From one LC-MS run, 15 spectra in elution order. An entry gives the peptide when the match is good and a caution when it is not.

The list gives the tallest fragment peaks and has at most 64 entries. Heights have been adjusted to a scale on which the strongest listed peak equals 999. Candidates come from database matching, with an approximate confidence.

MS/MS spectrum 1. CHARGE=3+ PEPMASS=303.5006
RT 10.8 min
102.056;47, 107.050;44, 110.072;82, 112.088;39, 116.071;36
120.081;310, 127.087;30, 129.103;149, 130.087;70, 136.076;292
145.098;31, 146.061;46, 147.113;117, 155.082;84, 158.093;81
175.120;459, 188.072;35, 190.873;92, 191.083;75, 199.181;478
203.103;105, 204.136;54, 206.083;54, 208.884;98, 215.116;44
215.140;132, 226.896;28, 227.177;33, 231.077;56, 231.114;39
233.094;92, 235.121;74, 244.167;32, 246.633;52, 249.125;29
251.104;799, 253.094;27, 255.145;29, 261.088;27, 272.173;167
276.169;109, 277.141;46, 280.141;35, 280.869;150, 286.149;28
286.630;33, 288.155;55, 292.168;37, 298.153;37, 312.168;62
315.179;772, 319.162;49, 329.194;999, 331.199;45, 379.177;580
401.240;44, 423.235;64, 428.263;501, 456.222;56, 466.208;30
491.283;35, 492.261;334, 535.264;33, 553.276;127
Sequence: ILEPHN[Deamidated]GK - 90%
Backbone bonds with an ion: 6 of 7
Peak labels: a2 = 199.181, y1-H2O = 129.103, y5 = 553.276, y1 = 147.113, imm H = 110.072, y1-NH3 = 130.087, y4 = 456.222, y2 = 204.136, y3 = 319.162, imm E = 102.056, y5++ = 277.141, b2 = 227.177

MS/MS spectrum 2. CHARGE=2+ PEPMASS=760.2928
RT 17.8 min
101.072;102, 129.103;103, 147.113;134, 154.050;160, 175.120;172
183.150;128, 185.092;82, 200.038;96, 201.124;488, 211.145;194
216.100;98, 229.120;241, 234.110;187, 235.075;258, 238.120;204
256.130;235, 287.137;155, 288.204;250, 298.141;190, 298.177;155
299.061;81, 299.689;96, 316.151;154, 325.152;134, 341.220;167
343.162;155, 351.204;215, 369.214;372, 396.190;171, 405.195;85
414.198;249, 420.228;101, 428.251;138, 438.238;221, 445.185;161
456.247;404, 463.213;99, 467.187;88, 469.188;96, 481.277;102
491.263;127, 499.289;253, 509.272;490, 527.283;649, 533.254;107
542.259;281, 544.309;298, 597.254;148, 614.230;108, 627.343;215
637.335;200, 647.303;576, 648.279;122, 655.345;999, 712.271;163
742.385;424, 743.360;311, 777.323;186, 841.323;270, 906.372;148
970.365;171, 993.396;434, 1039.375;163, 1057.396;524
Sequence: DLSM[Oxidation]SEEDQMM[Dioxidation]R - 45%; else DLSM[Oxidation]SEEDQM[Dioxidation]MR - 45%
Peak labels (first sequence): y8 = 1057.396, a2 = 201.124, y6 = 841.323, b2 = 229.120, b3-H2O = 298.141, y1 = 175.120, y7 = 970.365, y5 = 712.271, y8-H2O = 1039.375, b3 = 316.151, y4 = 597.254, imm Q = 101.072, y3 = 469.188

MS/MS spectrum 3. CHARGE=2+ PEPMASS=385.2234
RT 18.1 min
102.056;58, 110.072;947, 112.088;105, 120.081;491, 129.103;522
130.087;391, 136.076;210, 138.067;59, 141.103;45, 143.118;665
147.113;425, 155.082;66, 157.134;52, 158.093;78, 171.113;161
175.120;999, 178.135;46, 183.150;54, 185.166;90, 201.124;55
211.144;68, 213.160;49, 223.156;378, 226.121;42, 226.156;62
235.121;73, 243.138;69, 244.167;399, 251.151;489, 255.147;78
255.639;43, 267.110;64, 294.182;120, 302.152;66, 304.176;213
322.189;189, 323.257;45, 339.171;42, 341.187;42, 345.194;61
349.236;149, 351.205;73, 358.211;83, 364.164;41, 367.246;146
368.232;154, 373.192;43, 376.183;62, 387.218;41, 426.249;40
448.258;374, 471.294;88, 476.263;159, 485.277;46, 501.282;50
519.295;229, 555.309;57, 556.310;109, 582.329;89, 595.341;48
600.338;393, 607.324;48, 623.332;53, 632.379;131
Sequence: HLAPGFK - 99%
Backbone bonds with an ion: 6 of 6
Peak labels: imm H = 110.072, y1-H2O = 129.103, imm F = 120.081, b2 = 251.151, y1 = 147.113, y1-NH3 = 130.087, a2 = 223.156, y4 = 448.258, y5 = 519.295, b3-H2O = 304.176, b3 = 322.189, b5 = 476.263, y6 = 632.379, y2 = 294.182, y3 = 351.205, internal-PG = 155.082, internal-PGF = 302.152, b6 = 623.332, a6 = 595.341, internal-APG = 226.121

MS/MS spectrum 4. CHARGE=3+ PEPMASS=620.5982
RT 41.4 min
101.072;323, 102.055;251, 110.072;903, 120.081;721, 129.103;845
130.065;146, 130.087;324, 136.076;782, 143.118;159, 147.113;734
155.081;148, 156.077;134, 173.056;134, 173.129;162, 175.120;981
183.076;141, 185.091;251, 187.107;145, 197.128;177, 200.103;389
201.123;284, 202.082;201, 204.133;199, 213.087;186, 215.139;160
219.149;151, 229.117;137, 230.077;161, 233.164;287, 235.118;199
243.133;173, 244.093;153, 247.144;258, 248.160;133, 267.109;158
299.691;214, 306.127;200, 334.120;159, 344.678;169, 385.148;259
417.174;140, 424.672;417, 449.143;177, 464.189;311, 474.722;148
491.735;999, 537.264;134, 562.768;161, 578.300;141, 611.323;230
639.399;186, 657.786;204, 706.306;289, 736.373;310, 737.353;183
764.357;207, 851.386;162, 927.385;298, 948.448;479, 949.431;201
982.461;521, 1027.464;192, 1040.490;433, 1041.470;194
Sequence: M[Oxidation]WDPHNDPNAQ[Deamidated]GDAFK - 50%; else M[Oxidation]WDPHNDPN[Deamidated]AQGDAFK - 35%; else MW[Oxidation]DPHNDPN[Deamidated]AQGDAFK - 10%
Peak labels (first sequence): imm H = 110.072, y1-H2O = 129.103, y1 = 147.113, imm F = 120.081, y9 = 948.448, y1-NH3 = 130.087, internal-DPHN = 464.189, y13++ = 706.306, b3-CH4SO = 385.148, y12++ = 657.786, a2 = 306.127, y7 = 737.353, b3 = 449.143, y8 = 851.386, b2 = 334.120, internal-GDA = 244.093, y9++ = 474.722, y5 = 537.264

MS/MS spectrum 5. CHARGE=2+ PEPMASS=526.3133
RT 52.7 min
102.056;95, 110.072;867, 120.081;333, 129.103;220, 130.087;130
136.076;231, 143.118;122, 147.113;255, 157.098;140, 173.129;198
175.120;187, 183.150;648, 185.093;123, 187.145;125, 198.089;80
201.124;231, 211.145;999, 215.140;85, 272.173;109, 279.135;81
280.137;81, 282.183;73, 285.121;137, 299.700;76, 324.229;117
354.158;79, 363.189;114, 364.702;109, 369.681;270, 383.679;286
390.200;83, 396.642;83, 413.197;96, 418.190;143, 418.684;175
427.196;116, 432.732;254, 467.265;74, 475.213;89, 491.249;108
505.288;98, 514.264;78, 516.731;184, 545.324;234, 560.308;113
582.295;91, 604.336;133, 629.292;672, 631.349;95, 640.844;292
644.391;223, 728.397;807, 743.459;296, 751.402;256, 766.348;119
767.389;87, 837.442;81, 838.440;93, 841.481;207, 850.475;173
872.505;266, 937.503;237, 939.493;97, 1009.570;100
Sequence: PLLPAGIQDK - 99%
Backbone bonds with an ion: 6 of 9
Peak labels: b2 = 211.145, y7 = 728.397, a2 = 183.150, y1 = 147.113, y1-H2O = 129.103, y8 = 841.481, y1-NH3 = 130.087, b3 = 324.229, y5 = 560.308, y7++ = 364.702, y6 = 631.349, internal-PAGIQD = 582.295, y3 = 390.200, internal-PAGIQ = 467.265, internal-LPA = 282.183

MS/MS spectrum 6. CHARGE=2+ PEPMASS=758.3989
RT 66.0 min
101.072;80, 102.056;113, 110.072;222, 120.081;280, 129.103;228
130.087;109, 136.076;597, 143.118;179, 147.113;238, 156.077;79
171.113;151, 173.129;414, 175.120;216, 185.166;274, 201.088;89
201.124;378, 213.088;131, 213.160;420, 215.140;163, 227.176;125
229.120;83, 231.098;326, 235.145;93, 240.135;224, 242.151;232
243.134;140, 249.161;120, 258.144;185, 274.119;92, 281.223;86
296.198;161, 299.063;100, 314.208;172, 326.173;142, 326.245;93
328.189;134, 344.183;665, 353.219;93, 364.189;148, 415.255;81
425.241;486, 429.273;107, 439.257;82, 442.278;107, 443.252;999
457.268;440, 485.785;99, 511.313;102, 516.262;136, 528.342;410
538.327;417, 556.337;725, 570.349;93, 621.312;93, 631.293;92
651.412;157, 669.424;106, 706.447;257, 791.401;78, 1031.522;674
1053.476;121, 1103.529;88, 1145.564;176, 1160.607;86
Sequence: GISLNPEQW[Oxidation]SQLK - 35%; else something else - 65%
Peak labels: y8 = 1031.522, y1 = 147.113, y1-H2O = 129.103, b3-H2O = 240.135, b3 = 258.144, a2 = 143.118, y9 = 1145.564, b2 = 171.113, y8++ = 516.262, imm E = 102.056, y1-NH3 = 130.087, b4-H2O = 353.219, y10-NH3++ = 621.312, imm Q = 101.072

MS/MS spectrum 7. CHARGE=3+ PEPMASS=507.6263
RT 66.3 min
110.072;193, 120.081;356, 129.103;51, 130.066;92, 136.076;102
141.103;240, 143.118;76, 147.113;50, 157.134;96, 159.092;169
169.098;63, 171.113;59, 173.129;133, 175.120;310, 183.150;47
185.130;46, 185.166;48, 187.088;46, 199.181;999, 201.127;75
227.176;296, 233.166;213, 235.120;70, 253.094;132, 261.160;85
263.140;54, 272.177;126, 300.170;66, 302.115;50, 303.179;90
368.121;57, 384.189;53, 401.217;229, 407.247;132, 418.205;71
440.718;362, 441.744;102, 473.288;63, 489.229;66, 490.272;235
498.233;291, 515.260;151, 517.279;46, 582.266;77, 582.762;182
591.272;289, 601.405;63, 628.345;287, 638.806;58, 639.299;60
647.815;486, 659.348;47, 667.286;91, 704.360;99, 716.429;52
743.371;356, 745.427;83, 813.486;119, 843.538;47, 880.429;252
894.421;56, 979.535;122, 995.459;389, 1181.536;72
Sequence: FLAPLPHEVTQLR - 70%; else something else - 30%
Peak labels: imm F = 120.081, y1 = 175.120, y8++ = 490.272, a2 = 233.166, imm H = 110.072, y8 = 979.535, y7++ = 441.744, b2 = 261.160, y6 = 745.427

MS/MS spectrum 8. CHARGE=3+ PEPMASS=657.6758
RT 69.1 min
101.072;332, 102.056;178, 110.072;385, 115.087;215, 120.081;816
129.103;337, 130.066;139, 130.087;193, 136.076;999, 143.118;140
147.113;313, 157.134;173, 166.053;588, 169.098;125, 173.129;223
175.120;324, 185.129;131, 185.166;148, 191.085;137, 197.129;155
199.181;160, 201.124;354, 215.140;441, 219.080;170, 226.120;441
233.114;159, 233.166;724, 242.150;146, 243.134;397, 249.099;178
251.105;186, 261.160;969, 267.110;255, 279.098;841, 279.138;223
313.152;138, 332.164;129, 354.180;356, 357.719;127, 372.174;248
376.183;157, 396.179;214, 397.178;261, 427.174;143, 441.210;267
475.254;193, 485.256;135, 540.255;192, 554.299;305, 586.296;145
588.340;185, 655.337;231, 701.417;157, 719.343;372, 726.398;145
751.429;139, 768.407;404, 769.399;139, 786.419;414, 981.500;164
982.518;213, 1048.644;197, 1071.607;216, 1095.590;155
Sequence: FSHLTSLPQQLPSQQLM[Oxidation] - 90%
Backbone bonds with an ion: 7 of 16
Peak labels: imm F = 120.081, y1 = 166.053, y2-CH4SO = 215.140, b7 = 786.419, b7-H2O = 768.407, b4++ = 243.134, imm H = 110.072, y6 = 719.343, internal-PQQ = 354.180, imm Q = 101.072, internal-PSQQL = 554.299, internal-PSQQ = 441.210, b3 = 372.174, y2 = 279.138, y1-CH4SO = 102.056, b5 = 586.296, internal-PSQ = 313.152, b4 = 485.256

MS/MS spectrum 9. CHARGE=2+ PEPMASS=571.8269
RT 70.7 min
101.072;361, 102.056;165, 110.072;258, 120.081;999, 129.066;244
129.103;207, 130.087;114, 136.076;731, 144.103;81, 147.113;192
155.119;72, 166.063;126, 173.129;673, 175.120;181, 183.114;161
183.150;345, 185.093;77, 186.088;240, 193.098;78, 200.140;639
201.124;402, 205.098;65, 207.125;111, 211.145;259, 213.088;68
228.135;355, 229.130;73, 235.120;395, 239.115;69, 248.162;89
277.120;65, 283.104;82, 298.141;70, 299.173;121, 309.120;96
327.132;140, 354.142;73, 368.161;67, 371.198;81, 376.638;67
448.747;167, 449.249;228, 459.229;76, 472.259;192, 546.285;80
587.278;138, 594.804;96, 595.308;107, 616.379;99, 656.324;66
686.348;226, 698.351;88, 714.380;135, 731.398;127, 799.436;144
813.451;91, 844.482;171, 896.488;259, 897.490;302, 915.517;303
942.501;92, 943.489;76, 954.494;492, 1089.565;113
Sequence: NLALDINELK - 85%; else something else - 15%
Backbone bonds with an ion: 4 of 9
Peak labels: a2 = 200.140, b2 = 228.135, y8 = 915.517, y1-H2O = 129.103, y1 = 147.113, y7 = 844.482, imm E = 102.056, y6 = 731.398, b3 = 299.173, y1-NH3 = 130.087

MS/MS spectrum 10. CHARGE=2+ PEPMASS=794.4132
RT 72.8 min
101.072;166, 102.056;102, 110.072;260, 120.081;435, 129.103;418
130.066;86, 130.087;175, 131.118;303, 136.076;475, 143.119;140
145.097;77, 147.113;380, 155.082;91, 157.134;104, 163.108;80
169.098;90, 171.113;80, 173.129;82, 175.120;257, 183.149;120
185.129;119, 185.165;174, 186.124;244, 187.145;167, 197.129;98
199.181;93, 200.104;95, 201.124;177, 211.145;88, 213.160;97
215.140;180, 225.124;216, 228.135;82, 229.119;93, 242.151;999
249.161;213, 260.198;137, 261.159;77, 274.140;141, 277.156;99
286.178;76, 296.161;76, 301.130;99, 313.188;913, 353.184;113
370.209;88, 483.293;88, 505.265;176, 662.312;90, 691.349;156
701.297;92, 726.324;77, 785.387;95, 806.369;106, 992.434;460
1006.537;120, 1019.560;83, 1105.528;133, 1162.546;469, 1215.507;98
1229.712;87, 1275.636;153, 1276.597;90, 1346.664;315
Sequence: no confident match

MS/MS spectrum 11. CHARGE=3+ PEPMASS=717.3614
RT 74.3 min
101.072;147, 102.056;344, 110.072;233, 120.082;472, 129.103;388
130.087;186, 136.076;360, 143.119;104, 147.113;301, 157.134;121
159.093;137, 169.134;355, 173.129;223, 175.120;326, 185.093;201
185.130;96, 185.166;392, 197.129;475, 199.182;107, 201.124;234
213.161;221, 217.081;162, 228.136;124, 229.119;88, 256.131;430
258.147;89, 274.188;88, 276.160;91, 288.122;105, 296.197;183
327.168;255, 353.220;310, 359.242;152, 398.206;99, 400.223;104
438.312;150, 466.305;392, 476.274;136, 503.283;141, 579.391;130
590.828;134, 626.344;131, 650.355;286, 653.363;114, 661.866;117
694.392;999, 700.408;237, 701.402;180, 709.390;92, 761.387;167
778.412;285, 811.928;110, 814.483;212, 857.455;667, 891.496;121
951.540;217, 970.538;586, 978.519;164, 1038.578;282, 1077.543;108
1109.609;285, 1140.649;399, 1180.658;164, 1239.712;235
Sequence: LVSPETEASEESLQFNLEK - 90%
Backbone bonds with an ion: 8 of 18
Peak labels: imm F = 120.082, a2 = 185.166, y1-H2O = 129.103, imm E = 102.056, y1 = 147.113, y5 = 650.355, y6 = 778.412, b2 = 213.161, y1-NH3 = 130.087, y6-NH3 = 761.387, y8 = 978.519, imm Q = 101.072, y4 = 503.283, y7 = 891.496, y2 = 276.160, y2-H2O = 258.147

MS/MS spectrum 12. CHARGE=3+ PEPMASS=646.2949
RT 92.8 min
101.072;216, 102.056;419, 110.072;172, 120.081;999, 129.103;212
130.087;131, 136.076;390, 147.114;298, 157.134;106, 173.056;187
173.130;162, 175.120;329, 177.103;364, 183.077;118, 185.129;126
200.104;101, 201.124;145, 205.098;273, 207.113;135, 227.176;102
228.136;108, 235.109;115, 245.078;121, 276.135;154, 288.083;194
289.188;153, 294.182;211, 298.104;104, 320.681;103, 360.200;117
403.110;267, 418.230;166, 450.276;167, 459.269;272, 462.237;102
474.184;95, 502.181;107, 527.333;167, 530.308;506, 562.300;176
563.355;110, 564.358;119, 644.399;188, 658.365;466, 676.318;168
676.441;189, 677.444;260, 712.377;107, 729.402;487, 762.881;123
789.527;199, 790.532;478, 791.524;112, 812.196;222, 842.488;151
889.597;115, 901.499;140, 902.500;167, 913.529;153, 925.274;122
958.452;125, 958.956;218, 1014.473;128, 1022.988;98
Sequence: NEEDAAELVALAQAVNAR + an iron(III) ion in place of three protons (+52.911 Da) (site open) - 90%
Peak labels: y5 = 530.308, y7 = 729.402, y6 = 658.365, imm E = 102.056, y1 = 175.120, y4 = 459.269, b7 = 812.196, imm Q = 101.072, y9 = 913.529, y8 = 842.488, b8 = 925.274, y3 = 360.200, y7-NH3 = 712.377

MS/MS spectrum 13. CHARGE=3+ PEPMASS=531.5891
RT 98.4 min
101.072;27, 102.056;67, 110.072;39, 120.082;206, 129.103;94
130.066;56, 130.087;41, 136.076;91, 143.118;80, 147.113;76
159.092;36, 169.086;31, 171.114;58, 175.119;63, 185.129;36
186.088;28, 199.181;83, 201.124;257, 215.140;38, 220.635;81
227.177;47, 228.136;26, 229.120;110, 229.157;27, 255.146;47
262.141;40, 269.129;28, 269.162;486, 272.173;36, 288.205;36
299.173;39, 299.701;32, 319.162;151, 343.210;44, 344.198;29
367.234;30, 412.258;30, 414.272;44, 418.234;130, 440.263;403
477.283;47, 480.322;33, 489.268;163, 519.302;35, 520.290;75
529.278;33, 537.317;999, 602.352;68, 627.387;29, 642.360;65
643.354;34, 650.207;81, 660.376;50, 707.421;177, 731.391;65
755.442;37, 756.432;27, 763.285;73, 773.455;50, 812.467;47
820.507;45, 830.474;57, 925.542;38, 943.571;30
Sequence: DIVPGDIVEIAVGDK + an iron(III) ion in place of three protons (+52.911 Da) (site open) - 90%
Peak labels: a2 = 201.124, y5 = 489.268, y3 = 319.162, y4 = 418.234, b2 = 229.120, y1-H2O = 129.103, b6 = 650.207, y1 = 147.113, b7 = 763.285, y6 = 602.352, imm E = 102.056, y7 = 731.391, y8 = 830.474, y1-NH3 = 130.087, y2 = 262.141, y9-H2O = 925.542, internal-IVPG = 367.234, internal-AVG = 228.136

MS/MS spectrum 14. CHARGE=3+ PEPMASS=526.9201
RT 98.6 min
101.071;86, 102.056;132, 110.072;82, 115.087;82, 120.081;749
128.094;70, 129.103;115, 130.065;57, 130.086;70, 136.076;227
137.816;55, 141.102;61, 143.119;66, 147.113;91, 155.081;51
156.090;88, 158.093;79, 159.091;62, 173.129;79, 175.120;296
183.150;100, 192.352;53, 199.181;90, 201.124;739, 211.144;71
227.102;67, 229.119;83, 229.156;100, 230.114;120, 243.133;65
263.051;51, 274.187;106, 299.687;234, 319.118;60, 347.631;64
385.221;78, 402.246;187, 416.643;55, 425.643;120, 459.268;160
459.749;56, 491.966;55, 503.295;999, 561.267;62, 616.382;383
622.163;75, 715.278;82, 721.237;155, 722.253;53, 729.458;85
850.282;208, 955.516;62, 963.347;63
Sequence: DLPDVQELITQVR with an iron(III) ion in place of three protons (+52.911 Da) (unlocalised) - 90%
Peak labels: y4 = 503.295, a2 = 201.124, y5 = 616.382, y1 = 175.120, y5-H2O++ = 299.687, b7 = 850.282, y3 = 402.246, b6 = 721.237, imm E = 102.056, internal-TQ = 230.114, y2 = 274.187, internal-LP-CO = 183.150, imm Q = 101.071, y6 = 729.458, b2 = 229.119, y1-NH3 = 158.093, y3-NH3 = 385.221, internal-LP = 211.144, internal-EL = 243.133

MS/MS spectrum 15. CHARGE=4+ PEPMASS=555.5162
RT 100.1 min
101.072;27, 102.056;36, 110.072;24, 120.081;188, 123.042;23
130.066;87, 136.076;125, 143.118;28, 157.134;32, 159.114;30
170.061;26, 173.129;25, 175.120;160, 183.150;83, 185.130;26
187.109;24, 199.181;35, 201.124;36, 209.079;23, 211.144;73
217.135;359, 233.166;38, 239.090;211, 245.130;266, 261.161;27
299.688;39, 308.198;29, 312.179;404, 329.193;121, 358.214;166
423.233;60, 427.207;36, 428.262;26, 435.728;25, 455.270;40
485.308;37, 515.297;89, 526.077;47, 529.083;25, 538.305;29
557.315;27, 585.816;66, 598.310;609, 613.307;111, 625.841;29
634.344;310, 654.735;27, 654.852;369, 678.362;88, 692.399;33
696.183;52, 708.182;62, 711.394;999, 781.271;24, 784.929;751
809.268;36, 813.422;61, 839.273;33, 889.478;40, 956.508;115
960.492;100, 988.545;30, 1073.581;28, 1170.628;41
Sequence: NNEDISIIPPLFTVSVDHR, carrying an iron(III) ion in place of three protons (+52.911 Da) at an undetermined site - 90%
Peak labels: y2 = 312.179, y11++ = 634.344, imm F = 120.081, internal-PLF = 358.214, y1 = 175.120, y5 = 613.307, y8 = 960.492, y10++ = 585.816, b6-H2O = 708.182, y7 = 813.422, y11+++ = 423.233, b4 = 526.077, y10 = 1170.628, internal-PPLF = 455.270, y3 = 427.207, b7 = 839.273, internal-IPP = 308.198, y9 = 1073.581, imm H = 110.072

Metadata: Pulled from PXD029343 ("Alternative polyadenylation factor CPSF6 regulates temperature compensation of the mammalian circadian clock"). Sample origin: Homo sapiens. Conditions of this sample: strain: U-2 OS; material: cells. Digest: trypsin. MS instrument: Q Exactive HF | fragmentation: HCD.